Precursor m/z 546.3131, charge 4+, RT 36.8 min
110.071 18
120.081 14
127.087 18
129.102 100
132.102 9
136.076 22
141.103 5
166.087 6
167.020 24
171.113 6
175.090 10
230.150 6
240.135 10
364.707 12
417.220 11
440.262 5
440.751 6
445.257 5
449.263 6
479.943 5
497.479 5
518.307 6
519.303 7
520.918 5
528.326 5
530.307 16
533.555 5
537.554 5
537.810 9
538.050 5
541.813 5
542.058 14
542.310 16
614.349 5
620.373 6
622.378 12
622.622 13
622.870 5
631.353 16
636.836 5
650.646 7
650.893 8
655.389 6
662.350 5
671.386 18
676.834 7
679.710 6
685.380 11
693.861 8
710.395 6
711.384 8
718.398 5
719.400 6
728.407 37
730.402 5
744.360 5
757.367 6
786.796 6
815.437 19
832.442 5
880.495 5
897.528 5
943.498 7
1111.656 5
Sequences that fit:
- KLRLQEEITKQSPTLQRN - 0.99
Modifications: none; Calculated mass: 2181.2230 Da; Precursor mass error: +0.2 ppm; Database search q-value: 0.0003; Measured neutral mass: 2181.223 Da; Order taken from the database: L2-E7, I8-T9, Q16-N18
Marked peaks:
417.220 y3
530.307 y4
631.353 y5
728.407 y6
364.707 y6^2
815.437 y7
943.498 y8
685.380 y17^3
897.528 b7
449.263 b7^2
1111.656 b9
620.373 b10^2
710.395 y6-H2O
711.384 y6-NH3
880.495 b7-NH3
440.262 b7-H2O^2
440.751 b7-NH3^2
719.400 b12-NH3^2
541.813 precursor-H2O^4
542.058 precursor-NH3^4
542.310 precursor-NH3^4 isotope

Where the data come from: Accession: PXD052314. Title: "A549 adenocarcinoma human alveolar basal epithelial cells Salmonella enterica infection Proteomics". The study's record names Escherichia coli and Homo sapiens. The peptides were measured without protease digestion. Data were collected with HCD fragmentation on Orbitrap Exploris 480.